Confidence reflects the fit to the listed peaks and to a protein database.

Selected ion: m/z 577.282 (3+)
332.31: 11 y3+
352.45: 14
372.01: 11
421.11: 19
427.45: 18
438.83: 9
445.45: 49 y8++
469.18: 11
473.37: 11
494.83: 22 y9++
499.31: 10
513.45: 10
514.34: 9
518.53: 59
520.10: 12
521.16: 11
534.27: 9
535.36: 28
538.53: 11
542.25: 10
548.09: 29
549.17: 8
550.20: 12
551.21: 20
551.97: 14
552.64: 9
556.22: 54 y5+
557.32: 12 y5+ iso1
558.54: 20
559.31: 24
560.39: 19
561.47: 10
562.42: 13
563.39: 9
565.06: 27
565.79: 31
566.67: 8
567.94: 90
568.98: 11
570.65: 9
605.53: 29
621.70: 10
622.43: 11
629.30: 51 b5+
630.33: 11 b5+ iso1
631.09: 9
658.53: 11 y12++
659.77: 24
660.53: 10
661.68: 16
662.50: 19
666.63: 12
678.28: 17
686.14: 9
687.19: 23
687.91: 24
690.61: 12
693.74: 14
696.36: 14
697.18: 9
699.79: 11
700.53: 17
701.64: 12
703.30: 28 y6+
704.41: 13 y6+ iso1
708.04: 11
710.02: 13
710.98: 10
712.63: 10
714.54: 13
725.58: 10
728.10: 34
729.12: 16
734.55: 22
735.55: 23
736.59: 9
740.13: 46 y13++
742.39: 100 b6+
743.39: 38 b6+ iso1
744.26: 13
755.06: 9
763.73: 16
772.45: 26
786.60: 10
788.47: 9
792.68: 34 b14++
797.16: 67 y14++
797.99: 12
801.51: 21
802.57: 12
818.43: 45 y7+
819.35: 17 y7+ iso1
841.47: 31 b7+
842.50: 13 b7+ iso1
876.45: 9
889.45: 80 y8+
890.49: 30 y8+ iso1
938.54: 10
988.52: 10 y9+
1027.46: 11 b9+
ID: HNYVDLVADFSHGQK [99%]
Modifications: none
Chemical formula: C77H112N22O24
Monoisotopic mass: 1728.8220 Da
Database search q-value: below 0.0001
Observed mass: 1728.824 Da
Order not fixed by the main ion series: V4-D5, S11-H12, G13-Q14

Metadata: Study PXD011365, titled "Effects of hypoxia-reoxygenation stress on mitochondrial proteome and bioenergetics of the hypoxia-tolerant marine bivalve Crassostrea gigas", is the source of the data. Sample: Magallana gigas. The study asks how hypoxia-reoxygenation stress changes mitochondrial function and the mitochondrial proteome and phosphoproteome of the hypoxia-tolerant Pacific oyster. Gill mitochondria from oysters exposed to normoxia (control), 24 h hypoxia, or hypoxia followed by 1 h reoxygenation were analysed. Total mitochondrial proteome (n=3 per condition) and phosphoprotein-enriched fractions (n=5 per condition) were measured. Recorded for this sample: material: gill mitochondria; extract: phosphoprotein-enriched mitochondrial proteins. Proteins were digested with trypsin. Fragments were measured at unit resolution, so match them within 0.5 m/z.